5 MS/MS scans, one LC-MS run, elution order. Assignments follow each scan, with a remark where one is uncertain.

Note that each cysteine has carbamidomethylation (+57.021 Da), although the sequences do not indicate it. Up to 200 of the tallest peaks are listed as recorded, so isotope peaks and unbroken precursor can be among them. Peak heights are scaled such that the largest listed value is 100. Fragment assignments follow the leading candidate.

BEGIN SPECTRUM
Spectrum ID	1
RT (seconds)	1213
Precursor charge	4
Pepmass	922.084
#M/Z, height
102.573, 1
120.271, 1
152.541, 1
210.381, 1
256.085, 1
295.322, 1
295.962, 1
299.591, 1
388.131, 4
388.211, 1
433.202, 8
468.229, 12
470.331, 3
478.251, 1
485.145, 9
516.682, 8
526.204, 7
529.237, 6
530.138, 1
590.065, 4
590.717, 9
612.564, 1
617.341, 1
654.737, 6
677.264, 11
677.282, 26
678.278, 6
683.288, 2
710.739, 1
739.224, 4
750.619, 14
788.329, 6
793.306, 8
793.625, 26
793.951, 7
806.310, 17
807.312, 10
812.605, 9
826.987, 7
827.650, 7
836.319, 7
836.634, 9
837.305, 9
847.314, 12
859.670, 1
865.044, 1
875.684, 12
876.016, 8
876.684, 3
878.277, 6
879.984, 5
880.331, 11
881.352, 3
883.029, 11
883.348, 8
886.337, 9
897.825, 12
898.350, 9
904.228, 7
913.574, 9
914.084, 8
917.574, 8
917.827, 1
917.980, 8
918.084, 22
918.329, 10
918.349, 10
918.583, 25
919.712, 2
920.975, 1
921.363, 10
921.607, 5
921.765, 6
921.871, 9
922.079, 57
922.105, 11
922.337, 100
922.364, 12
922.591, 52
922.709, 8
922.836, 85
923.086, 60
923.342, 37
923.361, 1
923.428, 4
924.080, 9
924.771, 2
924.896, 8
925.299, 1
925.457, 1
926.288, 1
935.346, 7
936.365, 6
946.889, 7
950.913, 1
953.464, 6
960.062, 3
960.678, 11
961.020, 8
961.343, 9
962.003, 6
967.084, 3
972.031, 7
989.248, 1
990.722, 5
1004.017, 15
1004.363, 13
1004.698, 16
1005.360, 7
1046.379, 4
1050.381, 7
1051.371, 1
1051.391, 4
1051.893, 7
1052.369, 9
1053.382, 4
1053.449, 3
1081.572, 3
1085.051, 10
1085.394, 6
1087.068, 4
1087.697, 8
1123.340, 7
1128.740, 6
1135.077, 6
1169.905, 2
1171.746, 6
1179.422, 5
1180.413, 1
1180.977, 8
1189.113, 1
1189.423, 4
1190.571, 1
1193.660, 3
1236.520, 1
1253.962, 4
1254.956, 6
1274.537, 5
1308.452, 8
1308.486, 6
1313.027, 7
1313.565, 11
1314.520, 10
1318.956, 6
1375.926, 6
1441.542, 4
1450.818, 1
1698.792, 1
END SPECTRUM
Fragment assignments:
- 433.20: y3
- 468.23: b8^2+
- 516.68: y8-H2O^2+
- 654.74: y10^2+
- 677.28: y5
- 710.74: y11-NH3^2+
- 793.31: b20^3+
- 806.31: y6
- 807.31: y6 iso1
- 836.32: b21^3+
- 917.57: p-H2O^4+
- 917.83: p-NH3^4+
- 918.33: y7-NH3
- 935.35: y7
- 946.89: b17-H3PO4^2+
- 960.68: b24^3+
- 961.02: b24^3+ iso1
- 961.34: y15-H2O^2+
- 1050.38: y8
- 1051.37: b18-H2O^2+
- 1051.39: y8 iso1
- 1051.89: b18-NH3^2+
- 1085.05: b27^3+
- 1085.39: b27^3+ iso1
- 1179.42: y9
- 1189.42: b20^2+
- 1253.96: b21^2+
- 1308.49: y10
- 1375.93: y22^2+
- 1441.54: y24-H3PO4^2+
Possible identities:
1. M[+15.9949]HNLHGTKPPPS[+79.9663]EGS[+79.9663]DEEEEEEDEEDEEER | tentative
2. M[+15.9949]HNLHGT[+79.9663]KPPPS[+79.9663]EGSDEEEEEEDEEDEEER | doubtful
3. M[+15.9949]HNLHGT[+79.9663]KPPPSEGS[+79.9663]DEEEEEEDEEDEEER | doubtful
These differ only in where the modification sits.
Protein's organism: Homo sapiens
Neutral mass: 3684.307 Da

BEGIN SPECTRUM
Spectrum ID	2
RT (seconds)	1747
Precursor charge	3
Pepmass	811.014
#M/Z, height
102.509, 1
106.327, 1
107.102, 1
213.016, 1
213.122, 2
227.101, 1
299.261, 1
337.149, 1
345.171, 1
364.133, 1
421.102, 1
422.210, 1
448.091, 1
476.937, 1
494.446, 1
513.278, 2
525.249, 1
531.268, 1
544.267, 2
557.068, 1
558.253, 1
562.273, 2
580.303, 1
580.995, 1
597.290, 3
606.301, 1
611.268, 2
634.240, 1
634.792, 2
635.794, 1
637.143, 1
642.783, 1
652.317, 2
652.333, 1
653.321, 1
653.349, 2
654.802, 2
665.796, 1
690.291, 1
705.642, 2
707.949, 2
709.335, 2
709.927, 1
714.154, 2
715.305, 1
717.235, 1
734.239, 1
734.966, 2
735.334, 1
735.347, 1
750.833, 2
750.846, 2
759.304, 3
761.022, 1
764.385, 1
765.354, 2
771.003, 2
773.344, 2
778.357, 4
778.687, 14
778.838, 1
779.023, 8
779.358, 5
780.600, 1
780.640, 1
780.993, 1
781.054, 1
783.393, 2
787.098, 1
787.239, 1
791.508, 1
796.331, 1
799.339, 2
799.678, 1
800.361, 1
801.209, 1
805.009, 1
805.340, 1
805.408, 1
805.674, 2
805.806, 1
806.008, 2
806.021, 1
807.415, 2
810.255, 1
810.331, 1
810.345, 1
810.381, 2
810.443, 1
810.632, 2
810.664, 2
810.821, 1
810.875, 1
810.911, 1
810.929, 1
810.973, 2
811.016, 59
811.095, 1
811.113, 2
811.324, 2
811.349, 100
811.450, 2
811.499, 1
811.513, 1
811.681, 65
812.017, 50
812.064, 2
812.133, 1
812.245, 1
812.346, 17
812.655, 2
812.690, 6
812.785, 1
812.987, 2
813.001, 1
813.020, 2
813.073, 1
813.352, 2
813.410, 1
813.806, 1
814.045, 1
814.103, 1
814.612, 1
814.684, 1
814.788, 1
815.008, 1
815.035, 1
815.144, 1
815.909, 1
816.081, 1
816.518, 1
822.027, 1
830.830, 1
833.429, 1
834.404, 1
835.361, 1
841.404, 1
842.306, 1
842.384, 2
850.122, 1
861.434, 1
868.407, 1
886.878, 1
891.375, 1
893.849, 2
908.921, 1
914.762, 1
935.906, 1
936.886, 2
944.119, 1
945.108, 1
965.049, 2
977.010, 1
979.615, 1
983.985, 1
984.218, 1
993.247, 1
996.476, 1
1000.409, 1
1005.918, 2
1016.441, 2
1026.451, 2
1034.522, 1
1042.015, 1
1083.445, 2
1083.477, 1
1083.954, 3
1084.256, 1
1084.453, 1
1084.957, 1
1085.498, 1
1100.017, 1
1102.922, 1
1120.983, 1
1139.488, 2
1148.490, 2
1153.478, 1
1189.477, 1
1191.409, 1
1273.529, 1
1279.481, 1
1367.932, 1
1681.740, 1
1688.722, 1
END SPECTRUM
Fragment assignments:
- 345.17: y3-NH3
- 422.21: b4
- 544.27: y5-H2O
- 562.27: y5
- 634.79: b12^2+
- 652.32: b6
- 653.32: b6 iso1
- 654.80: y12-H3PO4^2+
- 709.34: b7
- 750.85: b14-H3PO4^2+
- 759.30: y13-NH3^2+
- 778.36: p-H3PO4^3+
- 796.33: y14^2+
- 800.36: b15-H3PO4^2+
- 805.01: p-H2O^3+
- 805.34: p-H2O^3+ iso1
- 805.67: p-H2O^3+ iso2
- 806.01: p-H2O^3+ iso3
- 811.02: p^3+
- 996.48: y9
- 1083.48: y20^2+
- 1681.74: y16-H3PO4
Possible identities:
1. HQGVMVGMGQKDS[+79.9663]YVGDEAQSK | fairly confident
Calculated monoisotopic mass: 2430.0345 Da
Neutral mass: 2430.020 Da
Order not shown by the fragments: H1-Q2, G3-V4, M5-V6, G9-D12, Y14-D17, E18-K22

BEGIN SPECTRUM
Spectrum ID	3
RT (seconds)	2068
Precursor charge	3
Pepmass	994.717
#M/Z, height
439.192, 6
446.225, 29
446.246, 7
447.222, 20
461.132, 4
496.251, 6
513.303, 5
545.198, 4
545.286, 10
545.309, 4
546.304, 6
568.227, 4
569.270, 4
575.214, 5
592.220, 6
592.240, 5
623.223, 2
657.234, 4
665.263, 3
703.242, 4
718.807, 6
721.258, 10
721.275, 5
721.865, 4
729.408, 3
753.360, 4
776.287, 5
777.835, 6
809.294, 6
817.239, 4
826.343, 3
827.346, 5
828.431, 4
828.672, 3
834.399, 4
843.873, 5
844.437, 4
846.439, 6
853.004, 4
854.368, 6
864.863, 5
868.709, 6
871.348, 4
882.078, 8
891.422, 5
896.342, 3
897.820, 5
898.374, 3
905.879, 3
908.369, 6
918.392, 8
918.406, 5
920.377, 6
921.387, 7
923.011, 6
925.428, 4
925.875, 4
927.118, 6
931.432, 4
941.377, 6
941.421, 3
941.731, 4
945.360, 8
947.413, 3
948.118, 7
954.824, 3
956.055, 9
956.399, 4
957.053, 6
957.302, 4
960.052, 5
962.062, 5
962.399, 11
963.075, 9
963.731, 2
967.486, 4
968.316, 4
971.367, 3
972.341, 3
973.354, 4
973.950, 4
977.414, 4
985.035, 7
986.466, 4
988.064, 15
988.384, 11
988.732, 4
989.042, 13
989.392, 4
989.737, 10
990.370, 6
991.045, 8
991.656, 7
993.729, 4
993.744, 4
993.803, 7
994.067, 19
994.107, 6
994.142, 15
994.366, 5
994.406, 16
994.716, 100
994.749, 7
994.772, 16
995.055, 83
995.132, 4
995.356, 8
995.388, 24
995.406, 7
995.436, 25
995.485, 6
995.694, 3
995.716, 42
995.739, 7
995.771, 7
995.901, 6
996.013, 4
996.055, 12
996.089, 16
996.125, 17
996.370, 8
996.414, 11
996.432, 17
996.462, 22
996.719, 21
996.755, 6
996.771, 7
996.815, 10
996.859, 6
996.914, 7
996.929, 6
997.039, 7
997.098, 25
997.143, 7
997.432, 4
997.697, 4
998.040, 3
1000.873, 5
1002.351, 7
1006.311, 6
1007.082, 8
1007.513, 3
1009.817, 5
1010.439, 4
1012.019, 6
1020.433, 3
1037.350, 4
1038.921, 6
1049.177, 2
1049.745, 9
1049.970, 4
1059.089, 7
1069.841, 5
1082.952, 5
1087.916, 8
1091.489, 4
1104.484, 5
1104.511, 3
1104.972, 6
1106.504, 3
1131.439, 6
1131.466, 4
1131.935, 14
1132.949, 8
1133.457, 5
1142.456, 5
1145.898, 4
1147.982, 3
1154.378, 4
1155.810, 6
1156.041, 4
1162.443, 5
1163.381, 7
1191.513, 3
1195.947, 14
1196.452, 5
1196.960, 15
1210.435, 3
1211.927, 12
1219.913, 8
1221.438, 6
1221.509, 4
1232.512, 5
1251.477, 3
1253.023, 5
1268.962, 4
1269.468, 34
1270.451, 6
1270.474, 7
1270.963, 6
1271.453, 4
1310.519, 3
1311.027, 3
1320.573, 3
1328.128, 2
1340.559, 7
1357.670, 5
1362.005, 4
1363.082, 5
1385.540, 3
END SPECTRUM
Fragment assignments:
- 446.23: y4
- 461.13: b4-H2O
- 545.29: y5
- 592.22: b5
- 703.24: b6-H2O
- 721.28: b6
- 729.41: y7
- 843.87: y15-H2O^2+
- 844.44: y8
- 908.37: y16-H2O^2+
- 954.82: b16^2+
- 962.06: p-H3PO4^3+
- 962.40: p-H3PO4^3+ iso1
- 988.73: p-H2O^3+
- 989.04: p-NH3^3+
- 1000.87: y17^2+
- 1038.92: y19-H3PO4^2+
- 1069.84: b18^2+
- 1087.92: y19^2+
- 1131.44: y20^2+
- 1131.94: y20^2+ iso1
- 1154.38: b20-NH3^2+
- 1195.95: y21^2+
- 1196.45: y21^2+ iso1
- 1210.44: b21-H2O^2+
- 1268.96: b22^2+
Possible identities:
1. DTM[+15.9949]DLESSSS[+79.9663]EEEKEDDDDALVPDSK | doubtful
2. DTM[+15.9949]DLESS[+79.9663]SSEEEKEDDDDALVPDSK | doubtful
3. DTM[+15.9949]DLESSS[+79.9663]SEEEKEDDDDALVPDSK | doubtful
These differ only in where the modification sits.
Neutral mass: 2981.129 Da

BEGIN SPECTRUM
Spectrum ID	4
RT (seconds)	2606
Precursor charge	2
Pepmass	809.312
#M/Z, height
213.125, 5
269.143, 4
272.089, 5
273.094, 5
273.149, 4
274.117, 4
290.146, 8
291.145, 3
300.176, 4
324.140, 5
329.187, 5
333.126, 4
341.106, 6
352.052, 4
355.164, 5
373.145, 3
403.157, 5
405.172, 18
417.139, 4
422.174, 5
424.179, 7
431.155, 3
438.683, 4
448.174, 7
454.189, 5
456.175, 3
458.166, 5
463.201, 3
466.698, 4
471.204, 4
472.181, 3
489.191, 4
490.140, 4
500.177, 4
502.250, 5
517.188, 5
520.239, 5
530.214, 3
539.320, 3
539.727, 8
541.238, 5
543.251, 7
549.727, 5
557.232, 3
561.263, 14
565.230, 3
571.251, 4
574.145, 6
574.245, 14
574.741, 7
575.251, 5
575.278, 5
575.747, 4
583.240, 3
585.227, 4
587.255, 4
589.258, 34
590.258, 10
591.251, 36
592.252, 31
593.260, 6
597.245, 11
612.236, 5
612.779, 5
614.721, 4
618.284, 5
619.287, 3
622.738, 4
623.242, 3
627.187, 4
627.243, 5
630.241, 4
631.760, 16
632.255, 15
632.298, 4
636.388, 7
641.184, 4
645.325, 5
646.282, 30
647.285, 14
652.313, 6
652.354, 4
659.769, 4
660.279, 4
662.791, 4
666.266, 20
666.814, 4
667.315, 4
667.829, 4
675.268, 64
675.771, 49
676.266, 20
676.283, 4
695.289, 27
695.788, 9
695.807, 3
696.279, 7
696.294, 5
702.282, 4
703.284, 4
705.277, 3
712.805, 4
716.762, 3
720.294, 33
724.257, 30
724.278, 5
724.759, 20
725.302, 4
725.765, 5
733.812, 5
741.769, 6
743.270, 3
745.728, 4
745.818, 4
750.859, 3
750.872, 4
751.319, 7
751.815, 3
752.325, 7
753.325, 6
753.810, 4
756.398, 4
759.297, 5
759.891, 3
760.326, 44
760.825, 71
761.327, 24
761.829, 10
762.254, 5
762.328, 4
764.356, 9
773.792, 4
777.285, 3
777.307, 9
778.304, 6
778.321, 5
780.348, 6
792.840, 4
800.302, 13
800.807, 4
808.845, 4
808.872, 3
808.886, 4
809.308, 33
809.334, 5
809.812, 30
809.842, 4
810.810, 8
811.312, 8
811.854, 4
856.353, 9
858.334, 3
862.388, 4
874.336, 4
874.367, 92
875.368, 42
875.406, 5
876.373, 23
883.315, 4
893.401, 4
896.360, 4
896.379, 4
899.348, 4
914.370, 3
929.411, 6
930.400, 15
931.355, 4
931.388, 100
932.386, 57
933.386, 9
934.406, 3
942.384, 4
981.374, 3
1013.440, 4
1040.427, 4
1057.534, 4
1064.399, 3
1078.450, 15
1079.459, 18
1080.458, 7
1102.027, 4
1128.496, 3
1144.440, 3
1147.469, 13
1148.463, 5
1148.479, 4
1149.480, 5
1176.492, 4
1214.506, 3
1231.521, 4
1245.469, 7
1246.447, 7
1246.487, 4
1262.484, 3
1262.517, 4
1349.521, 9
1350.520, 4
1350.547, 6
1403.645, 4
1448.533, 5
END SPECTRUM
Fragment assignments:
- 290.15: y2
- 355.16: b4-H2O
- 405.17: y3
- 417.14: internal-WDD
- 431.16: internal-EWD
- 539.73: y9^2+
- 574.25: y10-H3PO4^2+
- 585.23: internal-PGEWD
- 589.26: b6-H3PO4
- 590.26: b6-H3PO4 iso1
- 591.25: y4
- 614.72: y10-NH3^2+
- 631.76: y11-H3PO4^2+
- 632.26: y11-H3PO4^2+ iso1
- 646.28: b7-H3PO4
- 647.29: b7-H3PO4 iso1
- 675.27: y12-H3PO4^2+
- 675.77: y12-H3PO4^2+ iso1
- 702.28: y5-H2O
- 703.28: y5-H2O iso1
- 720.29: y5
- 724.26: y12^2+
- 724.76: y12^2+ iso1
- 759.30: y6-H2O
- 760.33: p-H3PO4^2+
- 760.83: p-H3PO4^2+ iso1
- 761.33: p-H3PO4^2+ iso2
- 761.83: p-H3PO4^2+ iso3
- 773.79: y13^2+
- 777.31: y6
- 778.30: y6 iso1
- 800.30: p-H2O^2+
- 800.81: p-H2O^2+ iso1
- 809.31: p^2+
- 809.81: p^2+ iso1
- 856.35: y7-H2O
- 874.37: y7
- 875.37: y7 iso1
- 876.37: y7 iso2
- 914.37: y8-NH3
- 929.41: b10-H3PO4
- 931.39: y8
- 932.39: y8 iso1
- 933.39: y8 iso2
- 1078.45: y9
- 1079.46: y9 iso1
- 1080.46: y9 iso2
- 1147.47: y10-H3PO4
- 1148.46: y10-H3PO4 iso1
- 1148.48: y10-H3PO4 iso1
- 1149.48: y10-H3PO4 iso2
- 1245.47: y10
- 1262.52: y11-H3PO4
- 1349.52: y12-H3PO4
- 1350.52: y12-H3PO4 iso1
Possible identities:
1. AVSDS[+79.9663]FGPGEWDDR | confident
Calculated monoisotopic mass: 1616.6144 Da
Protein's organism: Homo sapiens
Neutral mass: 1616.609 Da
Order not shown by the fragments: S3-D4, D13-R14

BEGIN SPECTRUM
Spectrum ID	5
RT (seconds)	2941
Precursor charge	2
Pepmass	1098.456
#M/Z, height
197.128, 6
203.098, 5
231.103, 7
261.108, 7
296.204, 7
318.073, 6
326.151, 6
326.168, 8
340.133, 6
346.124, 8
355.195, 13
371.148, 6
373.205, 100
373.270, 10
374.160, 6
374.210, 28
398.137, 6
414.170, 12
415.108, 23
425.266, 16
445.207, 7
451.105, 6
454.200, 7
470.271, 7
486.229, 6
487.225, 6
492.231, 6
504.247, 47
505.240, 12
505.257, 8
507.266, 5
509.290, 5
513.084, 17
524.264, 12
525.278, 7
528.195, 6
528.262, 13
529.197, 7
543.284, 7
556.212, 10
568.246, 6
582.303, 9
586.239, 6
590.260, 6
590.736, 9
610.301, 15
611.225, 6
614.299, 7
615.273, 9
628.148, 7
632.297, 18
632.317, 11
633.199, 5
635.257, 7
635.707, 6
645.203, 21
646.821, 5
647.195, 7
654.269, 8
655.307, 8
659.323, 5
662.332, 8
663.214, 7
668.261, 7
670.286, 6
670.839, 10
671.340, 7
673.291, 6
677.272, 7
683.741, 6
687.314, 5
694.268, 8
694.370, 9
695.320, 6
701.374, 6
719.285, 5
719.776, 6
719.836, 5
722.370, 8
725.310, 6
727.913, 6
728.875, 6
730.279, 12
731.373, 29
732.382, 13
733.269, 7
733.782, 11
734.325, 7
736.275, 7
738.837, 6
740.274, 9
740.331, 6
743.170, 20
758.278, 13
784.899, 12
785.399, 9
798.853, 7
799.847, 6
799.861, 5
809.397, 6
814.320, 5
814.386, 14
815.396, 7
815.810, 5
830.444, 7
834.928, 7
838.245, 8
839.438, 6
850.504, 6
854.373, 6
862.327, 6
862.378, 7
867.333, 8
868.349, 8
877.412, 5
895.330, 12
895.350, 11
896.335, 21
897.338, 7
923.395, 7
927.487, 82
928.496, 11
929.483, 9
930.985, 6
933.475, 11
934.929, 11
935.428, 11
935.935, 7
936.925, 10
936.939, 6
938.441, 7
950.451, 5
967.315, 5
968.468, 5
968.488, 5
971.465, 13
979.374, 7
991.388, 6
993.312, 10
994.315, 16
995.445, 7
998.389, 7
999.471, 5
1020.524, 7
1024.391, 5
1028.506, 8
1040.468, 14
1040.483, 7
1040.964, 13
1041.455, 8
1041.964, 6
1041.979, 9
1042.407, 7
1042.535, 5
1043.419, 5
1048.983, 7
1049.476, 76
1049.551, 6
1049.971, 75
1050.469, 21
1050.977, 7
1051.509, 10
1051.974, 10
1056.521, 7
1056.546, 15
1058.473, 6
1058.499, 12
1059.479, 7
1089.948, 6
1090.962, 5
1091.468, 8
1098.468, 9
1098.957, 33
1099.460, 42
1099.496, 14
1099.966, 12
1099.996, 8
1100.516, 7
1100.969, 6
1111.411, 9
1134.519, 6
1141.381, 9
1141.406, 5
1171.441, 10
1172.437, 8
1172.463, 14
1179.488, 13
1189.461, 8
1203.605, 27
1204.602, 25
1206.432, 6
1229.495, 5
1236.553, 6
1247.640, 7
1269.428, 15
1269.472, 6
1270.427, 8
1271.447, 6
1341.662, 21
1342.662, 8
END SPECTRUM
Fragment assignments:
- 197.13: internal-PV
- 326.17: internal-EPV
- 346.12: b3
- 355.20: y3-H2O
- 373.21: y3
- 374.21: y3 iso1
- 486.23: y4-H2O
- 487.23: y4-NH3
- 504.25: y4
- 513.08: internal-DS[+79.9663]DD
- 586.24: b10-H3PO4^2+
- 614.30: y5-H2O
- 615.27: y5-NH3
- 628.15: b5
- 632.32: y5
- 645.20: b6-H3PO4
- 662.33: y11-NH3^2+
- 670.84: y11^2+
- 671.34: y11^2+ iso1
- 683.74: b11^2+
- 731.37: y6
- 732.38: y6 iso1
- 733.27: b12^2+
- 743.17: b6
- 758.28: b7-H3PO4
- 784.90: y13^2+
- 785.40: y13^2+ iso1
- 830.44: y7
- 838.25: b7-H2O
- 895.35: b8-H3PO4
- 927.49: y8
- 928.50: y8 iso1
- 993.31: b8
- 1042.41: b9-H3PO4
- 1043.42: b9-H3PO4 iso1
- 1049.48: p-H3PO4^2+
- 1049.97: p-H3PO4^2+ iso1
- 1050.47: p-H3PO4^2+ iso2
- 1050.98: p-H3PO4^2+ iso3
- 1056.55: y9
- 1089.95: p-NH3^2+
- 1171.44: b10-H3PO4
- 1172.44: b10-H3PO4 iso1
- 1203.61: y10
- 1204.60: y10 iso1
- 1269.43: b10
- 1270.43: b10 iso1
Possible identities:
1. TEDS[+79.9663]DDIHFEPVVQMPEK | fairly confident
2. T[+79.9663]EDSDDIHFEPVVQMPEK | doubtful
These differ only in where the modification sits.
Calculated monoisotopic mass: 2194.9130 Da
Neutral mass: 2194.897 Da
Order not shown by the fragments: T1-D3, S4-D5, P16-K18

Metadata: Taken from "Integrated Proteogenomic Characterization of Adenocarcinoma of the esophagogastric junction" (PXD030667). The origin of the sample is Homo sapiens. Digestion protease: trypsin. Run on autoflex.